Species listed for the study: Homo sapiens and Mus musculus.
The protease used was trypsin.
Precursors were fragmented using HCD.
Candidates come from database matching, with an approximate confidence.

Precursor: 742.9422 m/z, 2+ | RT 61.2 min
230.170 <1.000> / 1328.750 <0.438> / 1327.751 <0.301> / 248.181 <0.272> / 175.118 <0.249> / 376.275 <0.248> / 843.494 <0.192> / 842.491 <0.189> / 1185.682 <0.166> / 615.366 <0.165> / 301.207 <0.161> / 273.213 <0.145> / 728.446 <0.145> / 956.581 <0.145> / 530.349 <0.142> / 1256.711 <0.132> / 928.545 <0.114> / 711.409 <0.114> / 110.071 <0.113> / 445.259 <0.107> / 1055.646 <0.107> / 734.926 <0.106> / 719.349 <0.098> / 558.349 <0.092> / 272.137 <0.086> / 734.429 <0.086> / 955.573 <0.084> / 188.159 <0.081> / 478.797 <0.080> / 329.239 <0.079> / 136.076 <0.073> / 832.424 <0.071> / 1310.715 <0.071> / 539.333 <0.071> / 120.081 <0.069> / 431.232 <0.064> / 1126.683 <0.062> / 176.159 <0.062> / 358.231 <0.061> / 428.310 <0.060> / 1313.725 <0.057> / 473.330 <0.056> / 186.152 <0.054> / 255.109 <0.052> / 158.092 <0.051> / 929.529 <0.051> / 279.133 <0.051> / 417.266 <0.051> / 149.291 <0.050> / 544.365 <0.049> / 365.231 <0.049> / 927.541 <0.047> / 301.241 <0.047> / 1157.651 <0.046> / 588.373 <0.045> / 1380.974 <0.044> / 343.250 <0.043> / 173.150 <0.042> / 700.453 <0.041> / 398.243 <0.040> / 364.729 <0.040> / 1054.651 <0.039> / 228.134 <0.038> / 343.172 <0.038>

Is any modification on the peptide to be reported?
Yes, specifically a TMT 6/10/11-plex tag on the N-terminus.

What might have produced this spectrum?
1. [TMT6plex]-AGSLGINLVAANR, probability 99%

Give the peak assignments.
- cleaved tag, 230.170
- y1, 175.118
- b7 iso1, 843.494
- b7, 842.491
- b5, 615.366
- b1, 301.207
- a1, 273.213
- b6, 728.446
- a4, 530.349
- b3, 445.259
- p-NH3^2 iso1, 734.926
- b4, 558.349
- y2-NH3, 272.137
- p-NH3^2, 734.429
- b8, 955.573
- y4, 431.232
- b2, 358.231
- y1-NH3, 158.092
- a3, 417.266
- y9, 927.541
- a6, 700.453
- b9, 1054.651
- y3-NH3, 343.172

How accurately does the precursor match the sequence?
The theoretical value, m/z 742.9410, yields a relative error of +1.7 ppm.

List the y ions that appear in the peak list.
y1, y4 and y9.

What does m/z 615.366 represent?
m/z: 615.366 | Ion: b5 | Description: the first 5 residues (AGSLG), charge 1+

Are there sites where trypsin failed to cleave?
No site was missed.